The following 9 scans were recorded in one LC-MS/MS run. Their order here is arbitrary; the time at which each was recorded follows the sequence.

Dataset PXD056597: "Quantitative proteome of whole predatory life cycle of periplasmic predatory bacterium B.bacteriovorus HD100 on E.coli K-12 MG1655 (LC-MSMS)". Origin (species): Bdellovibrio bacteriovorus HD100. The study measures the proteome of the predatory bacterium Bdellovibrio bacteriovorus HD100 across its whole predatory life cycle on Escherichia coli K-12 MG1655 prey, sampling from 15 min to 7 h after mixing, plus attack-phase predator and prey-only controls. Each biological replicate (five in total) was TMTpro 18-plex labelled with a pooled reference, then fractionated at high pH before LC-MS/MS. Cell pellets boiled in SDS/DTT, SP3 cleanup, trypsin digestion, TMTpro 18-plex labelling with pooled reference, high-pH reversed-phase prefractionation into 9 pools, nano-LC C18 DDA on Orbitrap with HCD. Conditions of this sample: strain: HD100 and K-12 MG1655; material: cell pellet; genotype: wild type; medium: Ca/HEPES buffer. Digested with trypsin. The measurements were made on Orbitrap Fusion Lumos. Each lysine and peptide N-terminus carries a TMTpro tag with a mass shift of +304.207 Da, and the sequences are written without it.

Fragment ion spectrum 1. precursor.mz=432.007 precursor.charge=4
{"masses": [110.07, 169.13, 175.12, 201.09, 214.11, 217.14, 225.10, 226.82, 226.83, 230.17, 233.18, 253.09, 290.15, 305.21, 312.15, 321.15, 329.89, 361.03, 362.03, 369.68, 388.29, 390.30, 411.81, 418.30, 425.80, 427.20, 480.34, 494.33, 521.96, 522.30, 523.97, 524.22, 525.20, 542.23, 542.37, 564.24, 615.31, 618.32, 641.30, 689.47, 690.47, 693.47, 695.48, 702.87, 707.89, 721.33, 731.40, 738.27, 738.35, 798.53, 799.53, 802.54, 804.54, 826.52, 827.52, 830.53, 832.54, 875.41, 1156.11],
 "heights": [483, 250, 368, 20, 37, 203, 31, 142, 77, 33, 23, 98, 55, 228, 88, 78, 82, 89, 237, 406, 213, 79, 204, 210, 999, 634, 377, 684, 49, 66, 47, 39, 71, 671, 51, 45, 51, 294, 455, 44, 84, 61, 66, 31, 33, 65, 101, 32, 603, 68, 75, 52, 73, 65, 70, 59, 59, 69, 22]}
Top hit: LKHPVDHDR
ID confidence: near certain
Ion assignments: 425.80 [b2++] | 494.33 [b3++] | 542.23 [y4] | 427.20 [y3] | 738.35 [y6] | 110.07 [imm H] | 641.30 [y5] | 369.68 [y6++] | 175.12 [y1] | 305.21 [whole tag] | 418.30 [b1] | 253.09 [internal DH] | 312.15 [internal PVD] | 329.89 [b3+++] | 390.30 [a1] | 321.15 [y5++] | 525.20 [y4-NH3] | 875.41 [y7] | 721.33 [y6-NH3] | 290.15 [y2] | 564.24 [internal PVDHD] | 524.22 [y4-H2O] | 214.11 [y3++] | 225.10 [internal DH-CO]
Retention time: 30.9 min

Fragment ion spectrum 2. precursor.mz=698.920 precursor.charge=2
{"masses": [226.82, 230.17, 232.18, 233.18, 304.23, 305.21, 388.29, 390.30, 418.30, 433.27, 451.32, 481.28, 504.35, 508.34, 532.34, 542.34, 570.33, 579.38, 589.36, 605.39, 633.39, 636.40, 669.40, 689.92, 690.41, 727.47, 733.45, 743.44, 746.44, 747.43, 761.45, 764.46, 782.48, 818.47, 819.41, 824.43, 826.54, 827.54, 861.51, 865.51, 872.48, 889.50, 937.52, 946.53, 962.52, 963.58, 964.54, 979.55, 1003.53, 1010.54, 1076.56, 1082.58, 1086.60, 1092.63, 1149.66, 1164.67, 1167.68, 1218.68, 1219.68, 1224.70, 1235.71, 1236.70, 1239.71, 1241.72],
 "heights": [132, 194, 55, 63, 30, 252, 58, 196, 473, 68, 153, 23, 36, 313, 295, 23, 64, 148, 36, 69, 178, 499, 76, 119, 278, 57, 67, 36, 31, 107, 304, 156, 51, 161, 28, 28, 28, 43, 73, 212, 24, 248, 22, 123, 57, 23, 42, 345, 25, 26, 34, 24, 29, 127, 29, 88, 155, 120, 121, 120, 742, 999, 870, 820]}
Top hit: LNTQGAGK
ID confidence: near certain
Ion assignments: 636.40 [y4] | 418.30 [b1] | 979.55 [y7] | 508.34 [y2] | 761.45 [b4] | 532.34 [b2] | 690.41 [precursor-NH3++] | 305.21 [whole tag] | 889.50 [b6] | 865.51 [y6] | 390.30 [a1] | 633.39 [b3] | 818.47 [b5] | 764.46 [y5] | 451.32 [y1] | 579.38 [y3] | 946.53 [b7] | 689.92 [precursor-H2O++] | 747.43 [y5-NH3] | 861.51 [a6] | 605.39 [a3] | 733.45 [a4] | 962.52 [y7-NH3] | 743.44 [b4-H2O] | 504.35 [a2] | 872.48 [b6-NH3] | 481.28 [y7-H2O++]
Retention time: 42.7 min

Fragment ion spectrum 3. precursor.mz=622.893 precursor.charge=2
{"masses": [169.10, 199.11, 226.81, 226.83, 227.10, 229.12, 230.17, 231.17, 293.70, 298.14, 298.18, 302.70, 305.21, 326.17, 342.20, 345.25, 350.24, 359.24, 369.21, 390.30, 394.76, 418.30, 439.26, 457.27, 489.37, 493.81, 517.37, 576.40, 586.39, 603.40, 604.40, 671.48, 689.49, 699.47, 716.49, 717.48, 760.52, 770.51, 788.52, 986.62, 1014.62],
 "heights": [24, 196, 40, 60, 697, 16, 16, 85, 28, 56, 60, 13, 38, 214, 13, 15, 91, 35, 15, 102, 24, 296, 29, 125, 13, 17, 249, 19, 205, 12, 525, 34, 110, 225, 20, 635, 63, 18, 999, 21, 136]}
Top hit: IVSLAPEVL
ID confidence: near certain
Ion assignments: 788.52 [b5] | 227.10 [internal PE] | 717.48 [b4] | 604.40 [b3] | 418.30 [b1] | 517.37 [b2] | 699.47 [b4-H2O] | 326.17 [internal PEV] | 586.39 [b3-H2O] | 199.11 [internal PE-CO] | 1014.62 [b7] | 457.27 [y4] | 689.49 [a4] | 390.30 [a1] | 231.17 [y2] | 760.52 [a5] | 298.14 [internal APE] | 305.21 [whole tag] | 439.26 [y4-H2O] | 169.10 [internal AP] | 986.62 [a7] | 576.40 [a3] | 770.51 [b5-H2O] | 229.12 [internal EV] | 369.21 [internal SLAP] | 342.20 [y3-H2O] | 489.37 [a2]
Retention time: 89.5 min

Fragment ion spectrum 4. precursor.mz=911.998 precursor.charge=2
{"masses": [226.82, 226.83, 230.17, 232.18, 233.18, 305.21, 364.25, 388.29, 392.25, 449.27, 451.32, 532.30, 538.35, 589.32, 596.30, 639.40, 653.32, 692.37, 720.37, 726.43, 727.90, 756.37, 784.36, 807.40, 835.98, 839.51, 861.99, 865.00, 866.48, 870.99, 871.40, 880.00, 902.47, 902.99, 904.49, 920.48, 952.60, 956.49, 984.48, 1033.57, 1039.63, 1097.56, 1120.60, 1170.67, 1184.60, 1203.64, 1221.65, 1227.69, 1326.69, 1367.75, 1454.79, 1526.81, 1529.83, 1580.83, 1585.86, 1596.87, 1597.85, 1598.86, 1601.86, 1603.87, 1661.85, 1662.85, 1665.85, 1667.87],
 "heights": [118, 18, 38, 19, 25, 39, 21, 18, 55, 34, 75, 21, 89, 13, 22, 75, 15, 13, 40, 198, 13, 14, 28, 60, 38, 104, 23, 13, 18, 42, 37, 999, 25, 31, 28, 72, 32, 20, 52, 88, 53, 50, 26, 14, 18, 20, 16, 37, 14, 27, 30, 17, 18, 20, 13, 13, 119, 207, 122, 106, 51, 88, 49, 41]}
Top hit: SGM[+15.9949]GMSIISTSK
ID confidence: near certain
Ion assignments: 880.00 [precursor-CH4SO++] | 726.43 [y4] | 839.51 [y5] | 538.35 [y2] | 1033.57 [b8-CH4SO] | 639.40 [y3] | 451.32 [y1] | 920.48 [b7-CH4SO] | 807.40 [b6-CH4SO] | 392.25 [b1] | 1039.63 [y7] | 984.48 [b7] | 1097.56 [b8] | 720.37 [b5-CH4SO] | 305.21 [whole tag] | 1227.69 [y9] | 871.40 [b6] | 449.27 [b2] | 952.60 [y6] | 902.99 [precursor-H2O++] | 784.36 [b5] | 1367.75 [y11-CH4SO] | 1120.60 [b9-CH4SO] | 596.30 [b3] | 364.25 [a1] | 532.30 [b3-CH4SO] | 1184.60 [b9] | 1221.65 [b10-CH4SO] | 653.32 [b4] | 1170.67 [y8] | 756.37 [a5] | 589.32 [b4-CH4SO]
Retention time: 59.5 min

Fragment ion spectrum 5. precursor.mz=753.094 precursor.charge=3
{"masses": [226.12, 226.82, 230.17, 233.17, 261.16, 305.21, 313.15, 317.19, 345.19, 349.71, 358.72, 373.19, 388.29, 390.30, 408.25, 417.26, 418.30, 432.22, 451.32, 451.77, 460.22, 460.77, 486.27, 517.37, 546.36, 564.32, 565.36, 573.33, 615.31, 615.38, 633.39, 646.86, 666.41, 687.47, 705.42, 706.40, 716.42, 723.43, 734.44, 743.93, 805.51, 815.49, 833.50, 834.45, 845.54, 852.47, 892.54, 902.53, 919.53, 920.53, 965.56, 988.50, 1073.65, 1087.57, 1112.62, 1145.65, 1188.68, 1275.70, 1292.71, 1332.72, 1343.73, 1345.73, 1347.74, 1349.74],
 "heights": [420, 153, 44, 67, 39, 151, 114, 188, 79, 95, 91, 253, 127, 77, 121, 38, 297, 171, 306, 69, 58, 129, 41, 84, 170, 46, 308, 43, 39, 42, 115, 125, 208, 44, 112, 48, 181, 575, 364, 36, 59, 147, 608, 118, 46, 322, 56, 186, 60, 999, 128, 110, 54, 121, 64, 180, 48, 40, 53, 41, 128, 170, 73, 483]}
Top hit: LQSTVSPQFLEGTNK
ID confidence: near certain
Ion assignments: 920.53 [b6] | 833.50 [b5] | 723.43 [y4] | 226.12 [internal PQ] | 734.44 [b4] | 852.47 [y5] | 565.36 [y2] | 451.32 [y1] | 418.30 [b1] | 373.19 [internal PQF] | 666.41 [y3] | 902.53 [b6-H2O] | 716.42 [b4-H2O] | 1145.65 [b8] | 546.36 [b2] | 305.21 [whole tag] | 815.49 [b5-H2O] | 965.56 [y6] | 633.39 [b3] | 313.15 [internal SPQ] | 705.42 [y4-H2O] | 390.30 [a1] | 233.17 [internal FL-CO] | 1112.62 [y7] | 805.51 [a5] | 460.22 [internal SPQF] | 892.54 [a6] | 1292.71 [b9] | 706.40 [y4-NH3] | 615.38 [b3-H2O] | 1275.70 [b9-NH3] | 261.16 [internal FL] | 615.31 [internal PQFLE]
Probable co-eluting peptide: LVGLTGIDDAAR (2+), giving 317.19 [y3] | 432.22 [y4] | 517.37 [b2] | 687.47 [b4] | 845.54 [b6] | 988.50 [y10] | 1073.65 [b8] | 1087.57 [y11] | 1188.68 [b9]
Retention time: 72.4 min

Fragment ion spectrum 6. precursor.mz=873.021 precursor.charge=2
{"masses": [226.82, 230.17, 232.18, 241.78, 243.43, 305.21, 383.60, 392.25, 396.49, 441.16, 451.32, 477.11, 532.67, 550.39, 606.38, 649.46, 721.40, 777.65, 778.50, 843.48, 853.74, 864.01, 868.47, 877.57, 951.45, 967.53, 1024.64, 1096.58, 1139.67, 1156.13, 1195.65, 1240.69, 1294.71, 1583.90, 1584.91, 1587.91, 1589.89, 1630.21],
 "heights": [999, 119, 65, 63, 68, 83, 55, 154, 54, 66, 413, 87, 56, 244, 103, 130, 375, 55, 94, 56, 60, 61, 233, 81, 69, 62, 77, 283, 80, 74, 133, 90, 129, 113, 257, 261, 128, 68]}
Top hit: SITDFVEVVK
ID confidence: near certain
Ion assignments: 451.32 [y1] | 721.40 [b4] | 1096.58 [b7] | 550.39 [y2] | 868.47 [b5] | 392.25 [b1] | 1195.65 [b8] | 649.46 [y3] | 1294.71 [b9] | 606.38 [b3] | 778.50 [y4] | 1240.69 [y8] | 305.21 [whole tag] | 877.57 [y5] | 1139.67 [y7] | 1024.64 [y6] | 967.53 [b6] | 864.01 [precursor-H2O++]
Retention time: 84.3 min

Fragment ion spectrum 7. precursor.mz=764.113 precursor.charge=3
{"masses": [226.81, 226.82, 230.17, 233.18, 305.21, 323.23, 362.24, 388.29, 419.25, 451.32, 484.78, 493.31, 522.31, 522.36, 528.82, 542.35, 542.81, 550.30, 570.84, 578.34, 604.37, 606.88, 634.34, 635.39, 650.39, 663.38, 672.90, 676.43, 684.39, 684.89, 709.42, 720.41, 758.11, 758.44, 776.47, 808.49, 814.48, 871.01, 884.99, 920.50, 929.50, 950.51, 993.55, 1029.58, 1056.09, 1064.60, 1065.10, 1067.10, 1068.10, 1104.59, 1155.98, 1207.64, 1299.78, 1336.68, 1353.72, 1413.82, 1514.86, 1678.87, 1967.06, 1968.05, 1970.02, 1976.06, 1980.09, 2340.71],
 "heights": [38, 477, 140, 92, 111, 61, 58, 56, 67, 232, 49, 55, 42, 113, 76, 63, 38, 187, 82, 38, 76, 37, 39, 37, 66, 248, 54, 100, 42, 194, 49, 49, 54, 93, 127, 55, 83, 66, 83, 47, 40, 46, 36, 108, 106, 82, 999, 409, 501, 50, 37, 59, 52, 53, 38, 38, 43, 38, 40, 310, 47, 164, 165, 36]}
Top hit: GGMILTNSEEKAK
ID confidence: near certain
Ion assignments: 663.38 [b4] | 451.32 [y1] | 550.30 [b3] | 776.47 [b5] | 522.36 [y2] | 305.21 [whole tag] | 758.44 [precursor-NH3+++] | 814.48 [y9++] | 884.99 [b11++] | 419.25 [b2] | 650.39 [y6++] | 871.01 [y10++] | 542.35 [y4++] | 1207.64 [b9] | 362.24 [b1] | 758.11 [precursor-H2O+++] | 1336.68 [b10] | 1299.78 [y6] | 920.50 [b12++] | 1514.86 [y8] | 522.31 [a3] | 1413.82 [y7] | 635.39 [a4] | 606.88 [y5++]
Retention time: 57.6 min

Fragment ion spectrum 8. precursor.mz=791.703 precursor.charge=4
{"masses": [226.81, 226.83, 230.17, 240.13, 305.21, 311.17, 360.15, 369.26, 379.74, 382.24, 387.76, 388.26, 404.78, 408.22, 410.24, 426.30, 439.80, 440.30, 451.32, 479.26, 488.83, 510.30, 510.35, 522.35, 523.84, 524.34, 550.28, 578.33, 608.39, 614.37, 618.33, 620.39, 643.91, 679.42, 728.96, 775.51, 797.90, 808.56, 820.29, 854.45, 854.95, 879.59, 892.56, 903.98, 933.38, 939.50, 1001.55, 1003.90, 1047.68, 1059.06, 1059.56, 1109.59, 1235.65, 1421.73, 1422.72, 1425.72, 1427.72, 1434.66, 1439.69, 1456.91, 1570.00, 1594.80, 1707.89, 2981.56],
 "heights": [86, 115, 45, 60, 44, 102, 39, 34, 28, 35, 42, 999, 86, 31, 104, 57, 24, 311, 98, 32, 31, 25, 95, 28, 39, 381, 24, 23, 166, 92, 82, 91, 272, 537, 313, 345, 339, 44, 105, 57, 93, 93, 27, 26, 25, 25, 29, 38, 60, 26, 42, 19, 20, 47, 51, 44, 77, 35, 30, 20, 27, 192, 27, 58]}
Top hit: KAAPAPAAAVIPFDTDEDPRAK
ID confidence: near certain
Ion assignments: 388.26 [y4++] | 679.42 [b9++] | 524.34 [b5++] | 775.51 [y4] | 797.90 [y11++] | 728.96 [b10++] | 440.30 [b3++] | 643.91 [b8++] | 1594.80 [y11] | 608.39 [b7++] | 410.24 [internal PAAAV] | 311.17 [internal AAPA] | 451.32 [y1] | 854.95 [y12++ M+1] | 879.59 [b3] | 404.78 [b2++] | 618.33 [y8++] | 240.13 [internal AAP] | 1047.68 [b5] | 854.45 [y12++] | 808.56 [b2] | 305.21 [whole tag] | 1059.56 [y17++ M+1] | 360.15 [internal PFD] | 369.26 [b1++] | 479.26 [internal PAPAAA] | 408.22 [internal PAPAA] | 488.83 [b4++] | 379.74 [y4-NH3++] | 522.35 [y2] | 1707.89 [y12] | 1570.00 [b11] | 1059.06 [y17++] | 903.98 [y13++] | 939.50 [y14++] | 510.30 [y6++] | 1235.65 [y8] | 1456.91 [b10]
Retention time: 67.8 min

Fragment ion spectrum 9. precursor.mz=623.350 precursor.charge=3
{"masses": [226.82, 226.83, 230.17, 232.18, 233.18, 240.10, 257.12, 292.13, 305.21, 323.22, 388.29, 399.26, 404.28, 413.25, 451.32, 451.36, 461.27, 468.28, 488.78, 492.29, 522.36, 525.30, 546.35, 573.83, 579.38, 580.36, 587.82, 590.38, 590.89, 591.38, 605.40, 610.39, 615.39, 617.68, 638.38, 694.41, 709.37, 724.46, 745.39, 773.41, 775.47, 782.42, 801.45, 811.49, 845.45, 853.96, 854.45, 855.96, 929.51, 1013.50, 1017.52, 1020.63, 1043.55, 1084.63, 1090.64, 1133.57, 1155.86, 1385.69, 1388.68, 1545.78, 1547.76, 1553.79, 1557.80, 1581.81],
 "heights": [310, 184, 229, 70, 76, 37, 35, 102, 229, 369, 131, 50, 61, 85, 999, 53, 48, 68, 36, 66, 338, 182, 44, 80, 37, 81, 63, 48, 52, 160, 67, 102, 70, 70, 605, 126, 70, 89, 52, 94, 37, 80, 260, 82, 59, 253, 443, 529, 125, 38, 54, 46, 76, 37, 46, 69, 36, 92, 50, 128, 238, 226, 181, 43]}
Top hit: YGIYQQSTTAK
ID confidence: near certain
Ion assignments: 451.32 [y1] | 638.38 [b3] | 522.36 [y2] | 801.45 [b4] | 305.21 [whole tag] | 525.30 [b2] | 929.51 [b5] | 610.39 [a3] | 724.46 [y4] | 811.49 [y5] | 617.68 [precursor-NH3+++] | 468.28 [b1] | 605.40 [y3-H2O] | 461.27 [y6-H2O++]
Retention time: 53.9 min